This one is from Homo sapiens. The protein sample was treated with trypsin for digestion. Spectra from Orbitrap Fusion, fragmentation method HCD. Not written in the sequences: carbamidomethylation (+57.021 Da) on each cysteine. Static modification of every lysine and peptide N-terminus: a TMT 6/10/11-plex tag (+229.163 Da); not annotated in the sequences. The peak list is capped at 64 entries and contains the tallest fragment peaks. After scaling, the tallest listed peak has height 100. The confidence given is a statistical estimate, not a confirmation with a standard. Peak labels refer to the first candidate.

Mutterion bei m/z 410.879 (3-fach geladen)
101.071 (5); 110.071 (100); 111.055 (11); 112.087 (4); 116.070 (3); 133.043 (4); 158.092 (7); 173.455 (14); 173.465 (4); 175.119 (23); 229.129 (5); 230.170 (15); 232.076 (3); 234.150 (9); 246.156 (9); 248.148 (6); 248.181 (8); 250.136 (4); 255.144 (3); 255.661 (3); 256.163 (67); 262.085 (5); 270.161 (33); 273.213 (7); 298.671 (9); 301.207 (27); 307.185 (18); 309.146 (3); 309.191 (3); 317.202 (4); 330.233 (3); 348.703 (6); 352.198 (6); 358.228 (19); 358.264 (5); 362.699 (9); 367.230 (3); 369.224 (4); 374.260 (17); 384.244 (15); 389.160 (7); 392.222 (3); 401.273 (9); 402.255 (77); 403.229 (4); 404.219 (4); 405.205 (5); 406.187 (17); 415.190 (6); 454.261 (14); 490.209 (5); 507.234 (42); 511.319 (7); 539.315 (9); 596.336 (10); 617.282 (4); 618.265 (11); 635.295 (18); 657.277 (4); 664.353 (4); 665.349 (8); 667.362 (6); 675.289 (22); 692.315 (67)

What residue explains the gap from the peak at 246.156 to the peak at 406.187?
Delta = 160.031; match: cysteine (C) with carbamidomethylation (residue mass 160.031).

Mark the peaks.
175.119 is y1 +R; 246.156 is y2 +A; 406.187 is y3 +C; 507.234 is y4 +T; 635.295 is y5 +Q; 692.315 is y6 +G; 415.190 is y7²⁺ +H; 301.207 is b1 +A; 402.255 is b2 +T; 539.315 is b3 +H; 270.161 is b3²⁺; 596.336 is b4 +G; 298.671 is b4²⁺; 362.699 is b5²⁺ +Q; 158.092 is y1-NH3; 229.129 is y2-NH3; 389.160 is y3-NH3; 490.209 is y4-NH3; 617.282 is y5-H2O; 618.265 is y5-NH3; 309.146 is y5-H2O²⁺; 675.289 is y6-NH3; 384.244 is b2-H2O; 404.219 is b6-H2O²⁺; 273.213 is a1; 374.260 is a2; 511.319 is a3; 405.205 is prec-NH3³⁺; 232.076 is int. CA; 262.085 is int. TC; 101.071 is imm. Q; 110.071 is imm. H; 112.087 is imm. R-NH3; 133.043 is imm. C(cam); 230.170 is whole tag

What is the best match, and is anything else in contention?
ATHGQTCAR (confidence 0.99)

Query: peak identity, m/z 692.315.
m/z 692.315, ion y6, the last 6 residues (GQTCAR), charge 1+.